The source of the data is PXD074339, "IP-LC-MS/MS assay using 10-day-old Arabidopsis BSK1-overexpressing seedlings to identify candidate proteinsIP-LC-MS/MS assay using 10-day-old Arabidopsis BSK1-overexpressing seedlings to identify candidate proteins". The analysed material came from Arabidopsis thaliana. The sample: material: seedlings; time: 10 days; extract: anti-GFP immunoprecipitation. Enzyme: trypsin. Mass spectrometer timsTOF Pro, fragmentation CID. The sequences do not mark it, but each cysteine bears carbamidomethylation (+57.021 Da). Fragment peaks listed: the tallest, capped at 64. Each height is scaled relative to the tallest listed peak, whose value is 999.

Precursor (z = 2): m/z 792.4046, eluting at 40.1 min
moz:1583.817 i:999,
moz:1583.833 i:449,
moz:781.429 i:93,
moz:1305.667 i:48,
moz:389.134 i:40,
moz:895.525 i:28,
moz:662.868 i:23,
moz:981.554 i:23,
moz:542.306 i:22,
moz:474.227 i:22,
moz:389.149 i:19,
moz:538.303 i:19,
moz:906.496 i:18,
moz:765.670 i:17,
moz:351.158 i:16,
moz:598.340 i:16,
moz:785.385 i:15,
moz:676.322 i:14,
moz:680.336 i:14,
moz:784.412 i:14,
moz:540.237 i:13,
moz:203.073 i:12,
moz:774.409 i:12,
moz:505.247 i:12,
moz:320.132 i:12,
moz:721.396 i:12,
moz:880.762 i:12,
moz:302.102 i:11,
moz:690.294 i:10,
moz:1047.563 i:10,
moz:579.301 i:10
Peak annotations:
389.134 b4+
538.303 y4+
598.340 y10++
662.868 y11++
690.294 b7+
781.429 y6+
785.385 b8-H2O+
981.554 y8+
1583.817 p+
Sequences that fit:
1. SGDELTSLKDYVTR	90%
PTMs: none
Chemical formula: C67H110N18O26
Monoisotopic mass: 1582.7839 Da
Bond coverage: 6 of 13
Residues whose order the peaks leave open: S1-D3, L5-T6, K9-D10, Y11-R14